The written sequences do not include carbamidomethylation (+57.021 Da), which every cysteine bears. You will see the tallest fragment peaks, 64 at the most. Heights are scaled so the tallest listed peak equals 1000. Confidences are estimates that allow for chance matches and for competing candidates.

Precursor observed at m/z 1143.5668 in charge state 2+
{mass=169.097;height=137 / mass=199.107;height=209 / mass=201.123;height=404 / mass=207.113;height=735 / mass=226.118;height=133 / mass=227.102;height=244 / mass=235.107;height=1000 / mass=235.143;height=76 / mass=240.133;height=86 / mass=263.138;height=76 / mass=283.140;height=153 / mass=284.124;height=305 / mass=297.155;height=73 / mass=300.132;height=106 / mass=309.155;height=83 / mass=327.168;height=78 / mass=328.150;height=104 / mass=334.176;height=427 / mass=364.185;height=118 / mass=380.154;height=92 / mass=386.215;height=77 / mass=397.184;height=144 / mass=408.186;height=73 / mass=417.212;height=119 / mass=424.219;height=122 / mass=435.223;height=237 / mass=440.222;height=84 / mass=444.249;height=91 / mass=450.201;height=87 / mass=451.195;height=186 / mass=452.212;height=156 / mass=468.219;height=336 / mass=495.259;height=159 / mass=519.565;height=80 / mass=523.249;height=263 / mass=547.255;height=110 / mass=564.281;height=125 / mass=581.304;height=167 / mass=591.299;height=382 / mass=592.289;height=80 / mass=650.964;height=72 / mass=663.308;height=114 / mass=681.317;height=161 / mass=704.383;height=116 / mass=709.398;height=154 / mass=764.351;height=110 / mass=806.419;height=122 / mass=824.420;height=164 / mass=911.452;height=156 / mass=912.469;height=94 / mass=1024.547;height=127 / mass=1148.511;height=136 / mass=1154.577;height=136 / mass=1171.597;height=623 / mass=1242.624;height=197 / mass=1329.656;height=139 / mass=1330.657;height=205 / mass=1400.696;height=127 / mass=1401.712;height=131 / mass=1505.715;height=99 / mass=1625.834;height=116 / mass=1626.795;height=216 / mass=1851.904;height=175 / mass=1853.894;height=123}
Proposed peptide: AYVTPEGPAASAPANNALKDSLE
How sure: very strong
Theoretical neutral mass: 2285.1176 Da | Share of listed intensity explained: 74% | Backbone bonds with an ion: 11 of 22 | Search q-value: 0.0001 | Source protein: 3-oxoacyl-[acyl-carrier-protein] reductase FabG (MMYC01_201303, A0A175WFI2)
Annotated peaks: 169.097 is internal-PA | 199.107 is internal-TP | 201.123 is internal-VT | 207.113 is a_2 | 226.118 is internal-GPA | 227.102 is internal-PE | 235.107 is b_2 | 235.143 is internal-YV-CO | 240.133 is internal-PAA | 263.138 is internal-YV | 283.140 is internal-PAN | 284.124 is internal-PEG | 297.155 is internal-GPAA | 300.132 is internal-ANN | 327.168 is internal-PAAS | 328.150 is internal-TPE | 334.176 is b_3 | 364.185 is internal-YVT | 397.184 is internal-PANN | 417.212 is b_4-H2O | 435.223 is b_4 | 452.212 is internal-PEGPA | 468.219 is internal-PANNA | 495.259 is internal-PAASAP | 523.249 is internal-PEGPAA | 581.304 is internal-PANNAL | 591.299 is y_5 | 704.383 is y_6 | 912.469 is b_19++ | 1154.577 is y_11-NH3 | 1171.597 is y_11 | 1242.624 is y_12 | 1329.656 is y_13 | 1330.657 is y_13 isotope | 1400.696 is y_14 | 1401.712 is y_14 isotope | 1625.834 is y_17 | 1851.904 is y_19

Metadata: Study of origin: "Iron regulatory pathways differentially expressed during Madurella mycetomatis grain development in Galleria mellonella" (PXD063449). Organism(s): Madurella mycetomatis. Recorded for this sample: strain: MM55; material: mycelia; treatment: iron limitation; time: 7 days; medium: iron-deplete yeast nitrogen base with glucose and glutamine, pH 6.5; extract: SDS lysate, FASP tryptic digest. Proteolysis: trypsin. The spectra come from Q Exactive, and fragmentation was by HCD.